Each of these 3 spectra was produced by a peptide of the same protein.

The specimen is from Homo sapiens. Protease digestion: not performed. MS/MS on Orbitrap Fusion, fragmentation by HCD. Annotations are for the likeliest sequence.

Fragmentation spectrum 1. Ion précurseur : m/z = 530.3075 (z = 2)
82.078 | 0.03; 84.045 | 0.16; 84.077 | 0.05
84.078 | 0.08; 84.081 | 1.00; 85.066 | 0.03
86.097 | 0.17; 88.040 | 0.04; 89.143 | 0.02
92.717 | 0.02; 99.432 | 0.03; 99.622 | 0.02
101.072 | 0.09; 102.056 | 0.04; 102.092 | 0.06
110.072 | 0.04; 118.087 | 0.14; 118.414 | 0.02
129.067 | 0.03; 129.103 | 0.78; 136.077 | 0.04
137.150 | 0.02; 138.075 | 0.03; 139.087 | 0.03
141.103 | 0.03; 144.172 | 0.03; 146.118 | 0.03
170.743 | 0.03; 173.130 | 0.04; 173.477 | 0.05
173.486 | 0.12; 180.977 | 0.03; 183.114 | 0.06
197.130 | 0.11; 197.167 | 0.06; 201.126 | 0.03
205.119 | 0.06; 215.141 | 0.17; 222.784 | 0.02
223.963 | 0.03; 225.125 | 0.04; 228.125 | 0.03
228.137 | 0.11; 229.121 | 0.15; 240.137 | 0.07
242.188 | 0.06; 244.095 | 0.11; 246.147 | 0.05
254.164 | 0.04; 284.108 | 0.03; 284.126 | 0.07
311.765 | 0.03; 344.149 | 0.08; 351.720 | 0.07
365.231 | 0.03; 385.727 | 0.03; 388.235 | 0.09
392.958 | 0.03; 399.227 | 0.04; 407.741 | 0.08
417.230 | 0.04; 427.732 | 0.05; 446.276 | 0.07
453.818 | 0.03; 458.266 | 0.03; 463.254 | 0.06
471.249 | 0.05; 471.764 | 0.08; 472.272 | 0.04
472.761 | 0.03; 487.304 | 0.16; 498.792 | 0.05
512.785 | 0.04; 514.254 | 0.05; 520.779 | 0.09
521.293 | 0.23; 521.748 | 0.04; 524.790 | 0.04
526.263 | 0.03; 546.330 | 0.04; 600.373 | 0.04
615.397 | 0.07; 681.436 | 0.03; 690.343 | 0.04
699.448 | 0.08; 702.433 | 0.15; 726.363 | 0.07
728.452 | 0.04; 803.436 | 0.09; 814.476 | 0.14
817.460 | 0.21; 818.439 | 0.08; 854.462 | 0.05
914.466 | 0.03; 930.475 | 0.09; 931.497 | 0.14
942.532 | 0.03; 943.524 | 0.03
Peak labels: y1 +V 118.087, y2 +Q 246.147, y6 690.343, y7 +K 818.439, b2 +KI 242.188, b5 +KET 600.373, b6 +V 699.448, b7 +D 814.476, b7(2+) 407.741, b8 +Q 942.532, b8(2+) 471.764, y2-H2O 228.137, y2-NH3 229.121, y3-NH3 344.149, b6-H2O 681.436, b7-NH3(2+) 399.227, b8-NH3(2+) 463.254, internal KETV 458.266, Imm-E-H2O 84.045, Imm-K-NH3 84.081, Imm-L/I 86.097, Imm-D 88.040, Imm-Q 101.072, Imm-E 102.056
Best candidate: KIKETVDQV
Confidence: near certain
Probable co-eluting peptide: ELDSKVRNV/2 at m/z 530.30, with y3 388.235, y4 487.304, y5 615.397, y6 702.433, y7 817.460

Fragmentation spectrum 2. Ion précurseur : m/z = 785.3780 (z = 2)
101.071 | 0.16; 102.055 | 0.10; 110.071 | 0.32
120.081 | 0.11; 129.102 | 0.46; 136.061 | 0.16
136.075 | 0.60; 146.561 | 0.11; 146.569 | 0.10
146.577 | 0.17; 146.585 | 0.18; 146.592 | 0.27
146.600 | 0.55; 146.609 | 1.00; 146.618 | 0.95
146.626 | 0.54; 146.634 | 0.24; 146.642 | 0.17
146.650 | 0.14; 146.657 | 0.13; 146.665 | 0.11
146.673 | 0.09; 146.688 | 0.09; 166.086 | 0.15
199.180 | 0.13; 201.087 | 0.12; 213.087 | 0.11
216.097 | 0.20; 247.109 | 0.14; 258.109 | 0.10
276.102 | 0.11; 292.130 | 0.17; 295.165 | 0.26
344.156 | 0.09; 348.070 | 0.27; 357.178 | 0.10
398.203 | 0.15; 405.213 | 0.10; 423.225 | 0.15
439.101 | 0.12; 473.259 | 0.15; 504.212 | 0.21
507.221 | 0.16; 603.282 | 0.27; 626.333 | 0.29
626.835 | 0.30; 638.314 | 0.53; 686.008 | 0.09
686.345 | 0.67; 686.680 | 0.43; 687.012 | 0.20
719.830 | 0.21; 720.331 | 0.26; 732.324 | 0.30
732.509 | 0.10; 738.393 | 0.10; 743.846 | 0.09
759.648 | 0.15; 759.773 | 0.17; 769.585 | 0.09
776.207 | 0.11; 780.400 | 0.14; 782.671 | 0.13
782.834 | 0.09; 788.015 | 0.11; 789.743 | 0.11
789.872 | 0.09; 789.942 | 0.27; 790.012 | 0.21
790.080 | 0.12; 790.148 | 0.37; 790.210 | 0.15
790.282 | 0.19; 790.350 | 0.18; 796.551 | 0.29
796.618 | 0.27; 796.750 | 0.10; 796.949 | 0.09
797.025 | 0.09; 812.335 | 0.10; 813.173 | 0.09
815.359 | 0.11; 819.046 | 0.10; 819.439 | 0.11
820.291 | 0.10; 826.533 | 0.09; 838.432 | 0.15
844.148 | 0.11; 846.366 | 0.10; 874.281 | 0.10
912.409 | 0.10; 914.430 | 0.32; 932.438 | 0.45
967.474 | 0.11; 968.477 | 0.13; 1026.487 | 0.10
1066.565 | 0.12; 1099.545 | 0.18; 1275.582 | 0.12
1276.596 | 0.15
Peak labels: y2 +YL 295.165, y3 +Q 423.225, y5 +SQ 638.314, y7 +TV 838.432, y8 +E 967.474, b2 +VM[Oxidation] 247.109, b4 +QE 504.212, b5 +V 603.282, b6 +E 732.324, b8 +TV 932.438, b11 +SQQ 1275.582, y3-H2O 405.213, b7-H2O 815.359, b8-H2O 914.430, Imm-Q 101.071, Imm-E 102.055, Imm-Y 136.075, y8+i 968.477, b11+i 1276.596
Best candidate: VM[Oxidation]QEVETVSQQYL
Confidence: near certain

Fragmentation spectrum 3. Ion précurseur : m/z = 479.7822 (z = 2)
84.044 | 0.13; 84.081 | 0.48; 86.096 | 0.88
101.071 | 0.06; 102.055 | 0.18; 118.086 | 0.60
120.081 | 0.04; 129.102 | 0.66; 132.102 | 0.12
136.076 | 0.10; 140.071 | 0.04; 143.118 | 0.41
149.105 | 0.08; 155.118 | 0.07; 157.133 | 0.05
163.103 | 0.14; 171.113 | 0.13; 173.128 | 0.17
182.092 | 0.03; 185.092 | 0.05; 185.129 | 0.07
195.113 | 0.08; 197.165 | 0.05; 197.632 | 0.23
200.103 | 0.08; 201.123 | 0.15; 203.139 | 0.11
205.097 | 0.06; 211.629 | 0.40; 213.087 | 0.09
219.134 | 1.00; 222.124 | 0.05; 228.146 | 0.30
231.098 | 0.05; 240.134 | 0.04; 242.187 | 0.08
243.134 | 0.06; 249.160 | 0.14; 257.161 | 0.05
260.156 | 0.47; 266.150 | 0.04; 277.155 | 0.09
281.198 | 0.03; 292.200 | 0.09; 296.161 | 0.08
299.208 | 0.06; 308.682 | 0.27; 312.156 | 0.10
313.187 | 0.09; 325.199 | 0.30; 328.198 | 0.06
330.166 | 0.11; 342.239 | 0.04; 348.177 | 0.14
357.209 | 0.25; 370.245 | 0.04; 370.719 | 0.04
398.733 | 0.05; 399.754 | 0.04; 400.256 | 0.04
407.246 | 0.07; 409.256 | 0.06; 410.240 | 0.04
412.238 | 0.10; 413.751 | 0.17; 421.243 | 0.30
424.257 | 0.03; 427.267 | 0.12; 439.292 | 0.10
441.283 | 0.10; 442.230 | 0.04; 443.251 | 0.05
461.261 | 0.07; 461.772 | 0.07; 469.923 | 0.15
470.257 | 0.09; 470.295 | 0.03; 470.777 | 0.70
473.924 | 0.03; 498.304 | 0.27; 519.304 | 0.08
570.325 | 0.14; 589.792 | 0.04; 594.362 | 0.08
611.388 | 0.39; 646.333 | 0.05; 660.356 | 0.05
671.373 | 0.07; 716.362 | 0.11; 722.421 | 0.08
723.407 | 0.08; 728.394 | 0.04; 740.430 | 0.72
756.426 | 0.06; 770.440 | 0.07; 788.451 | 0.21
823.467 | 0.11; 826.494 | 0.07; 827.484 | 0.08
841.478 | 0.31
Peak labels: y1 +V 118.086, y2 +T 219.134, y3 +E 348.177, y4 +L 461.261, y6 +QA 660.356, y7 +K 788.451, b2 +GL 171.113, b3 +K 299.208, b4 +Q 427.267, b5 +A 498.304, b6 +L 611.388, b7 +E 740.430, b7(2+) 370.719, b8 +T 841.478, b8(2+) 421.243, y2-H2O 201.123, y3-H2O 330.166, y4-H2O 443.251, y7-H2O 770.440, b3-H2O 281.198, b4-H2O 409.256, b4-NH3 410.240, b6-NH3 594.362, b7-H2O 722.421, b7-NH3 723.407, b8-H2O 823.467, b8-H2O(2+) 412.238, a2 143.118, prec-H2O(2+) 470.777, internal AL-CO 157.133, internal AL 185.129, internal QA 200.103, internal ET-H2O 213.087, internal ET 231.098, internal LK 242.187, internal LE 243.134, internal KQ 257.161, internal QAL 313.187, internal KQA 328.198, internal LKQ 370.245, internal LKQA 441.283, internal QALE 442.230, Imm-E-H2O 84.044, Imm-K-NH3 84.081, Imm-L/I 86.096, Imm-Q 101.071, Imm-E 102.055
Best candidate: GLKQALETV
Confidence: near certain
Probable co-eluting peptide: RAPPPPPLL/2 at m/z 479.30, with y1 132.102, b2 228.146, b3 325.199, y3 342.239, y4 439.292, b5 519.304, b8 826.494

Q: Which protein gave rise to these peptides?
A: Cytoplasmic dynein 1 heavy chain 1 (DYNC1H1, Q14204).